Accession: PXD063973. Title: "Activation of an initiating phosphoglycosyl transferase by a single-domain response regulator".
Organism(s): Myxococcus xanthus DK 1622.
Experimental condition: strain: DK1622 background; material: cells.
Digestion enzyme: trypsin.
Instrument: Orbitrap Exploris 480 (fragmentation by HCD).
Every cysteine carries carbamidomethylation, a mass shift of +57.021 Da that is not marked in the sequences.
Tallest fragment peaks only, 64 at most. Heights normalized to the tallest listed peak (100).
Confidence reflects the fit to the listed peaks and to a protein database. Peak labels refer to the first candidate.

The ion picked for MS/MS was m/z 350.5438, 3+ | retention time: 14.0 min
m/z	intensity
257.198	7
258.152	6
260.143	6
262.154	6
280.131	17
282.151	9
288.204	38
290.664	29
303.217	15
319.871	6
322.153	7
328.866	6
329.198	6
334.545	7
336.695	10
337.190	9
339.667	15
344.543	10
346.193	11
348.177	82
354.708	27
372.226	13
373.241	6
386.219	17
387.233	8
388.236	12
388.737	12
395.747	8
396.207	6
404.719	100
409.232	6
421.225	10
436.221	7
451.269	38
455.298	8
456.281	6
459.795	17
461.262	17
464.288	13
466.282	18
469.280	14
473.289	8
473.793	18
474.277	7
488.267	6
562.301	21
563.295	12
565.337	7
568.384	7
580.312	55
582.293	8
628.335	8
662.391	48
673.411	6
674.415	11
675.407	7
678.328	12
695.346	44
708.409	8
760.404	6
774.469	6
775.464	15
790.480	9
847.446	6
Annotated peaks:
  464.29 y4
  565.34 y5 +T
  662.39 y6 +P
  790.48 y7 +K
  395.75 y7++
  459.80 y8++ +K
  260.14 b2 +MK
  388.24 b3 +K
  387.23 y7-NH3++
  344.54 prec-H2O+++
ID: MKKPTLFGK
Posterior probability: 90%
Molecular formula: C49H84N12O11S; Mass error: -0.7 ppm; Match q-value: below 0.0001; From protein: Serine/threonine protein kinase (MXAN_4700, Q1D3A7); Location: 1-9; Taxon: Myxococcus xanthus